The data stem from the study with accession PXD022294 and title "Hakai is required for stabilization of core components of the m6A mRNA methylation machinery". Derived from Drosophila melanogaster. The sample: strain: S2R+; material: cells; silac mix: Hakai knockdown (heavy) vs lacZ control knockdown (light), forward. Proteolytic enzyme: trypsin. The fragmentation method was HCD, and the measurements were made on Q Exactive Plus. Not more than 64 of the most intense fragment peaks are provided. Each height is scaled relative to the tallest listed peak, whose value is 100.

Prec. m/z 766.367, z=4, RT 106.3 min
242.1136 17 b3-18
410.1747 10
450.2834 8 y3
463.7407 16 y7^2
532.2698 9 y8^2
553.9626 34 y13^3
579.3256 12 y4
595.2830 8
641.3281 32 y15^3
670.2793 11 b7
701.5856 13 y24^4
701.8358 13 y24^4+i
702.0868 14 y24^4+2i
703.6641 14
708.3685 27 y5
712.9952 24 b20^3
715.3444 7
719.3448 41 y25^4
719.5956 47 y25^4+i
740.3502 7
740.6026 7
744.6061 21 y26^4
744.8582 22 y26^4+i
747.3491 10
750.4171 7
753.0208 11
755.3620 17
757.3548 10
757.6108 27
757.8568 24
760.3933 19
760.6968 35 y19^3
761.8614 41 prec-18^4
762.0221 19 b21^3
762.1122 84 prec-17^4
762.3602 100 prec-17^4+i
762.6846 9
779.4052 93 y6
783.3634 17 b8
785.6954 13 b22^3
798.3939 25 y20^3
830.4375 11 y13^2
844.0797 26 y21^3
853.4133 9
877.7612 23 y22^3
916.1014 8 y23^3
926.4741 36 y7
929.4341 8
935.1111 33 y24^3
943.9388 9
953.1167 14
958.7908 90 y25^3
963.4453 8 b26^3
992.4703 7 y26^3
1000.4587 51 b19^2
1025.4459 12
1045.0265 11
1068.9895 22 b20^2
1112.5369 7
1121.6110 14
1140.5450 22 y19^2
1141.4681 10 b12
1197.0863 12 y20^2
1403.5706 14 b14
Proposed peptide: STAGDTHLGGEDFDNRLVNHFAEEFKR [99%]
Modifications: none; Chemical formula: C132H196N40O45; Share of listed intensity explained: 81%; Bonds covered: 17 of 26; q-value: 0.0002; Protein match: Heat shock protein 68 (Hsp68, O97125); Residues: 219-245; Species: Drosophila melanogaster; Measured neutral mass: 3061.439 Da; Residues the ladder does not order: G9-D12, F13-D14, N15-N19, F25-K26